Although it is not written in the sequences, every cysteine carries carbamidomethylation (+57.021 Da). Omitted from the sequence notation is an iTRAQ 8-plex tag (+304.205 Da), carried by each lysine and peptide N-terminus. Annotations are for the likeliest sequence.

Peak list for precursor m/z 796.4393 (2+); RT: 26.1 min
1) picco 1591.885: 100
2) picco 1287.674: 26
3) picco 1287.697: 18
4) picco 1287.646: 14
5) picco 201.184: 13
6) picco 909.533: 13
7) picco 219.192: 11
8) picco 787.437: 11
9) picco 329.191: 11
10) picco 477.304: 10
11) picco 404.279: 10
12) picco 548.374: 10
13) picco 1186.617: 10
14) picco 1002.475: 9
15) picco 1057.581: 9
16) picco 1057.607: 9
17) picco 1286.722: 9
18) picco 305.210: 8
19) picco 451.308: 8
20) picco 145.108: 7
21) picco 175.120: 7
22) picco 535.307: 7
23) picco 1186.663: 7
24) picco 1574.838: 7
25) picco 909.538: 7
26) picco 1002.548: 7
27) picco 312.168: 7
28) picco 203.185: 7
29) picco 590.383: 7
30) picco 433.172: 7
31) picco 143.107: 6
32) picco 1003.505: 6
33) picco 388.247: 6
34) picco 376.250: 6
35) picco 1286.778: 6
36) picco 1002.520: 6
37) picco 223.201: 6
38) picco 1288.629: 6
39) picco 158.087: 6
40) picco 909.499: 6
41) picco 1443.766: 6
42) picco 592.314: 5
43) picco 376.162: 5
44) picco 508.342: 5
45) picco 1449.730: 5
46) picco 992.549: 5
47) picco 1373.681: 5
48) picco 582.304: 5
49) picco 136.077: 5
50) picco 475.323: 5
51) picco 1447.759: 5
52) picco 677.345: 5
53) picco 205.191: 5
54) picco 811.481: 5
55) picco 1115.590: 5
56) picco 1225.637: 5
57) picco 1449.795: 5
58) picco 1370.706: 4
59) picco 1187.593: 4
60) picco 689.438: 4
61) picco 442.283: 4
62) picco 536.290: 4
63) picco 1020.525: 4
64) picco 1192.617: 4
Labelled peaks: 136.077: immonium Y; 175.120: y1; 312.168: y3-NH3; 329.191: y3; 442.283: y4; 535.307: b2; 592.314: b3; 787.437: prec-H2O^2; 1057.581: y10; 1186.617: y11; 1591.885: prec
Best candidate: TEGPAQVYLPGR, 90%
Mods: only the fixed ones | Elemental formula: C64[13C]7H114N19[15N]O21 | Calculated monoisotopic mass: 1590.8673 Da | Error: -2.0 ppm | Backbone bonds with an ion: 6 of 11 | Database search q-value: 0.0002 | Protein: Glutamate-rich WD repeat-containing protein 1 (GRWD1, A0ABI7Z0Q6) | Location: 26-37 | Species: Felis catus | Order taken from the database: P4-Y8, P10-G11

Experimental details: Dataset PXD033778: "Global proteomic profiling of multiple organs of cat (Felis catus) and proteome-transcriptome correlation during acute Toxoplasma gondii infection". The sample was prepared from Felis catus. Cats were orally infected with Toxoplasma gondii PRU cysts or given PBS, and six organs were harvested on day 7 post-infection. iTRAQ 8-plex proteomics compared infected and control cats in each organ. Recorded for this sample: time: 7 days post-infection. Proteins were proteolysed with trypsin. Acquired on TripleTOF 5600.